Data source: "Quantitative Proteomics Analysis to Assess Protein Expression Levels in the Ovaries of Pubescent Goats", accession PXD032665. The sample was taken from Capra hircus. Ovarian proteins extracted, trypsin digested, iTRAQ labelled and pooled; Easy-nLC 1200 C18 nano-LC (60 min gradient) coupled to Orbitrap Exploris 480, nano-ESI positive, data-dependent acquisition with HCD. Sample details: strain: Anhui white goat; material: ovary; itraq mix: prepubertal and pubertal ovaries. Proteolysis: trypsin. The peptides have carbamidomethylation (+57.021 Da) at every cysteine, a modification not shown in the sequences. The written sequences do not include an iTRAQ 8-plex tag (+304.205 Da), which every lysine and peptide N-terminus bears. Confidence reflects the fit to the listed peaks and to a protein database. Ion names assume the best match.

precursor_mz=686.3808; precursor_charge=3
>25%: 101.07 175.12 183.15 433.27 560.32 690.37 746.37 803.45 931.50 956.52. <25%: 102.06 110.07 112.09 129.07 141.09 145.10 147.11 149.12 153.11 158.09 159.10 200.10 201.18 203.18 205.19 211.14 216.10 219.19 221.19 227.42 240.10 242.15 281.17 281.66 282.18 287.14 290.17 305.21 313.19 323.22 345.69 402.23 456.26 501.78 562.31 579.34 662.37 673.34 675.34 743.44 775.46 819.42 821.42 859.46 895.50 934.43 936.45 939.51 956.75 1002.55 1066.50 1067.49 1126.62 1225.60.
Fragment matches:
y1	175.12
y5	560.32
y6	675.34
y7	746.37
y8	859.46
y9	956.52
y11	1126.62
b1	433.27
b2	562.31
b3	690.37
b4	803.45
b5	931.50
b6	1002.55
y1-NH3	158.09
y4-NH3	456.26
y9-NH3	939.51
b3-NH3	673.34
a3	662.37
a4	775.46
internal PL-CO	183.15
internal QA	200.10
internal PL	211.14
internal SQ	216.10
internal QI	242.15
internal SQA	287.14
internal IQA	313.19
Imm-Q	101.07
Imm-E	102.06
Imm-R-NH3	112.09
intact tag	305.21
Peptide call: QEQIQAVPLADSQAVR - secure
PTMs: only the fixed ones
Calculated monoisotopic mass: 2056.1220 Da
Precursor error: -0.7 ppm
Matched intensity: 69%
Bond coverage: 12 of 15
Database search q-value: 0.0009
Observed mass: 2056.121 Da
Stretches of unproven order: S12-V15